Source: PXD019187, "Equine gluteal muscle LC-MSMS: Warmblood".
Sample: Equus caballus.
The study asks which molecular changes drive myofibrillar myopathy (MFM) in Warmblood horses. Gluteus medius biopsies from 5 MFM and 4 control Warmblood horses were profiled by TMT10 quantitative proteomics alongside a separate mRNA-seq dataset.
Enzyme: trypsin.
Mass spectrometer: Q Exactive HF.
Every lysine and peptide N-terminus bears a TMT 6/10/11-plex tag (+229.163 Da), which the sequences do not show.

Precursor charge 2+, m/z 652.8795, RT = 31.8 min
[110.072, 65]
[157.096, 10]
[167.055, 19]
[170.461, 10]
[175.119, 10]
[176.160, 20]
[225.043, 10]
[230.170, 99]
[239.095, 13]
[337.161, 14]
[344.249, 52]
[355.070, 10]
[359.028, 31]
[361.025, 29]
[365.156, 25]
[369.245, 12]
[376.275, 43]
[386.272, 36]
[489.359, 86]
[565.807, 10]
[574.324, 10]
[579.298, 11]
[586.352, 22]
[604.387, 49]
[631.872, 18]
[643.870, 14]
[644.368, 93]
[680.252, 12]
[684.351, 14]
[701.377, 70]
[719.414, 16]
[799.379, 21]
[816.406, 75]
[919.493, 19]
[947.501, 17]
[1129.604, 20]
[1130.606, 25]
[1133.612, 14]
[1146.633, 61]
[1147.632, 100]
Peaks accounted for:
y1	376.275
y2	489.359
y3	604.387
y4	719.414
y6	919.493
b1	386.272
b3	586.352
b4	701.377
b5	816.406
b4-NH3	684.351
b5-NH3	799.379
precursor-NH3^2	644.368
tag ion	230.170
Proposed peptide: RAEDDLK (prob. 99%)
Modifications: only the fixed ones; Elemental formula: C50[13C]8H99N13[15N]2O18; Monoisotopic mass: 1303.7502 Da; Error: -4.4 ppm; Intensity explained: 50%; Bond coverage: 5 of 6